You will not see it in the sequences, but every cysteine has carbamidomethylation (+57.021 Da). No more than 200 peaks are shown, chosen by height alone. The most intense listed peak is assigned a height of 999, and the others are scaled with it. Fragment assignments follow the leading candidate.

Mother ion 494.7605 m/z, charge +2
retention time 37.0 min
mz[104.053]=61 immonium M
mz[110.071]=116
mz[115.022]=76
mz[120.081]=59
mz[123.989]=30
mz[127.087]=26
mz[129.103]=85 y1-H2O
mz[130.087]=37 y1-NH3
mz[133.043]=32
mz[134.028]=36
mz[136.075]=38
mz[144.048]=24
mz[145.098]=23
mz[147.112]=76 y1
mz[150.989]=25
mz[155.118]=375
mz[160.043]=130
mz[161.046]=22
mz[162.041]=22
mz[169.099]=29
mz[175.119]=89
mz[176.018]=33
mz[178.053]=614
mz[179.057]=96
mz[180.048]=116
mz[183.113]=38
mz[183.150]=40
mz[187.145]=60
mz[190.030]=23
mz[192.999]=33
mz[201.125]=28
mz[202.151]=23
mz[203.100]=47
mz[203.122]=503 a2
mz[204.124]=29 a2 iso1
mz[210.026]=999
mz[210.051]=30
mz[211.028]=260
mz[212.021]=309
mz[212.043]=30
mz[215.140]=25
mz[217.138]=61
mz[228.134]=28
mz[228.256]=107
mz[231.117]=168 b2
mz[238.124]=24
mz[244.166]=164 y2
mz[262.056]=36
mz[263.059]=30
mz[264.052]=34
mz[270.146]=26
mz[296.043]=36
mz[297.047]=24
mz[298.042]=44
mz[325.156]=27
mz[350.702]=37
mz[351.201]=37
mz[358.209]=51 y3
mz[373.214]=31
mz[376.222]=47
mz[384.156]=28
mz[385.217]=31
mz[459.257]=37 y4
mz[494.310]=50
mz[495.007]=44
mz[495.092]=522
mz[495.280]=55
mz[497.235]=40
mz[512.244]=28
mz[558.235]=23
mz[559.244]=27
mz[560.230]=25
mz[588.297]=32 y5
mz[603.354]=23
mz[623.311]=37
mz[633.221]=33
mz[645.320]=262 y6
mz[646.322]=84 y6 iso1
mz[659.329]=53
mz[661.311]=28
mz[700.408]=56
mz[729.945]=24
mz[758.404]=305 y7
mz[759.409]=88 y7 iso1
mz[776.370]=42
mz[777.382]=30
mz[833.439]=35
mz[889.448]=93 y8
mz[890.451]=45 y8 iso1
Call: VMLGETNPK (99%)
Mods: none
Precursor mass error: +0.5 ppm
Cleavages seen: 8 of 8
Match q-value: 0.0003
Observed mass: 987.506 Da

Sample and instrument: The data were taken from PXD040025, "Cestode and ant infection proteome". Biological source: Temnothorax nylanderi. Protein digestion was performed with trypsin. Setup: Q Exactive HF, HCD.